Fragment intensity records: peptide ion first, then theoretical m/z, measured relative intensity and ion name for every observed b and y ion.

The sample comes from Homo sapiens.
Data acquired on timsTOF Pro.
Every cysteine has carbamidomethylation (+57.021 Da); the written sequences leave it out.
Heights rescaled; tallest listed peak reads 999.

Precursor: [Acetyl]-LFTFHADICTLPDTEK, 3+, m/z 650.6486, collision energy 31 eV
  303.170 | 391 b2
  344.676 | 492 b5^2
  377.203 | 232 y3
  437.708 | 514 b7^2
  492.230 | 369 y4
  494.250 | 470 b8^2
  589.283 | 999 y5
  596.282 | 369 y10^2
  688.345 | 268 b5
  700.330 | 463 y12^2
  702.367 | 369 y6
  773.864 | 166 y13^2
  803.415 | 326 y7
  824.388 | 152 y14^2
  874.409 | 565 b7
  897.922 | 500 y15^2
  963.445 | 166 y8
  987.493 | 268 b8
  1248.572 | 239 b10

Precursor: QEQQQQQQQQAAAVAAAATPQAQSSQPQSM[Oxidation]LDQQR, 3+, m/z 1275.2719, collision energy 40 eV
  386.167 | 590 b3
  546.263 | 715 y4
  770.343 | 125 b6
  922.931 | 772 y16^2
  973.455 | 999 y17^2
  1008.974 | 534 y18^2
  1026.460 | 125 b8
  1115.530 | 522 y21^2
  1118.526 | 579 y9
  1165.064 | 624 y22^2
  1246.584 | 477 y10
  1282.577 | 534 b10
  1594.757 | 148 b14

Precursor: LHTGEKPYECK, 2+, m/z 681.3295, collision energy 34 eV
  251.150 | 702 b2
  307.143 | 790 y2
  352.198 | 274 b3
  436.186 | 549 y3
  538.262 | 263 b5
  599.249 | 110 y4
  666.357 | 845 b6
  696.302 | 834 y5
  824.397 | 395 y6
  926.473 | 296 b8
  953.440 | 417 y7
  1010.461 | 659 y8
  1055.516 | 999 b9
  1111.509 | 340 y9

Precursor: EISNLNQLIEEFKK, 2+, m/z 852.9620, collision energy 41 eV
  275.208 | 650 y2
  330.166 | 622 b3
  422.276 | 443 y3
  444.209 | 999 b4
  551.319 | 933 y4
  557.293 | 650 b5
  671.336 | 782 b6
  680.361 | 707 y5
  793.445 | 613 y6
  799.394 | 688 b7
  906.529 | 452 y7
  1025.563 | 386 b9
  1034.588 | 217 y8
  1148.631 | 434 y9
  1154.605 | 273 b10
  1261.715 | 405 y10
  1375.758 | 358 y11
  1462.790 | 509 y12

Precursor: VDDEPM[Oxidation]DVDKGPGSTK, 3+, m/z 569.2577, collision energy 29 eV
  245.137 | 372 y5^2
  248.160 | 280 y2
  330.130 | 688 b3
  337.695 | 560 y7^2
  459.172 | 360 b4
  489.267 | 500 y5
  502.256 | 67 y10^2
  546.288 | 688 y6
  575.774 | 323 y11^2
  624.300 | 999 y12^2
  674.383 | 292 y7
  688.822 | 609 y13^2
  746.335 | 353 y14^2
  789.410 | 280 y8
  803.849 | 585 y15^2
  818.287 | 219 b7
  888.479 | 323 y9
  1003.505 | 341 y10
  1150.541 | 73 y11
  1247.594 | 140 y12
  1376.636 | 128 y13

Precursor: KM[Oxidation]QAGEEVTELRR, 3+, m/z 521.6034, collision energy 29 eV
  287.177 | 135 y4^2
  337.701 | 359 y5^2
  387.235 | 375 y6^2
  444.304 | 220 y3
  451.756 | 236 y7^2
  516.278 | 110 y8^2
  532.255 | 61 b5
  544.788 | 534 y9^2
  573.347 | 188 y4
  580.307 | 530 y10^2
  644.336 | 999 y11^2
  661.297 | 41 b6
  674.394 | 208 y5
  694.846 | 188 b12^2
  717.854 | 546 y12^2
  773.463 | 355 y6
  790.340 | 241 b7
  889.408 | 163 b8
  902.505 | 114 y7
  1088.569 | 98 y9
  1159.607 | 130 y10

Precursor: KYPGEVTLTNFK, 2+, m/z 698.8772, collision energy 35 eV
  292.166 | 699 b2
  294.181 | 622 y2
  389.218 | 330 b3
  408.224 | 569 y3
  446.240 | 254 b4
  509.272 | 730 y4
  575.282 | 184 b5
  622.356 | 377 y5
  674.351 | 85 b6
  723.404 | 615 y6
  775.398 | 346 b7
  822.472 | 307 y7
  888.483 | 184 b8
  951.515 | 261 y8
  989.530 | 353 b9
  1008.536 | 384 y9
  1103.573 | 353 b10
  1105.589 | 999 y10
  1250.642 | 92 b11
  1268.652 | 100 y11

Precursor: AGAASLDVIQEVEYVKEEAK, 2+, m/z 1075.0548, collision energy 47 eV
  218.150 | 590 y2
  271.140 | 745 b4
  347.193 | 180 y3
  471.256 | 590 b6
  476.235 | 295 y4
  586.283 | 811 b7
  685.352 | 459 b8
  703.398 | 360 y6
  798.436 | 418 b9
  866.462 | 82 y7
  995.504 | 540 y8
  1055.537 | 459 b11
  1094.573 | 303 y9
  1154.605 | 90 b12
  1283.648 | 524 b13
  1464.758 | 999 y12
  1673.875 | 82 b16

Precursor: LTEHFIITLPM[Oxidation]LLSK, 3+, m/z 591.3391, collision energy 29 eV
  352.704 | 999 y6^2
  478.266 | 522 b8^2
  481.241 | 258 b4
  628.309 | 148 b5
  704.401 | 960 y6
  713.394 | 142 b12^2
  741.393 | 658 b6
  813.452 | 64 b14^2
  817.485 | 232 y7
  854.477 | 271 b7
  918.533 | 290 y8
  955.525 | 148 b8
  1031.617 | 438 y9

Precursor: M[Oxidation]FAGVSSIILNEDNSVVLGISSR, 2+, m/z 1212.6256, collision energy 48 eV
  262.151 | 818 y2
  295.111 | 95 b2
  349.183 | 809 y3
  366.148 | 209 b3
  423.170 | 657 b4
  462.267 | 542 y4
  519.289 | 419 y5
  522.238 | 105 b5
  609.270 | 837 b6
  632.373 | 999 y6
  696.302 | 809 b7
  731.441 | 276 y7
  809.386 | 247 b8
  830.509 | 266 y8
  917.541 | 314 y9
  922.470 | 638 b9
  1031.584 | 95 y10
  1035.554 | 457 b10
  1146.611 | 428 y11
  1149.597 | 314 b11
  1275.654 | 228 y12
  1389.697 | 323 y13
  1502.781 | 200 y14

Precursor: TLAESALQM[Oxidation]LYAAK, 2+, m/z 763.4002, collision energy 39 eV
  215.139 | 999 b2
  286.176 | 630 b3
  415.219 | 706 b4
  502.251 | 445 b5
  565.334 | 532 y5
  573.288 | 673 b6
  686.372 | 640 b7
  712.370 | 825 y6
  814.430 | 391 b8
  840.428 | 608 y7
  953.512 | 358 y8
  1024.550 | 380 y9
  1111.582 | 630 y10
  1240.624 | 358 y11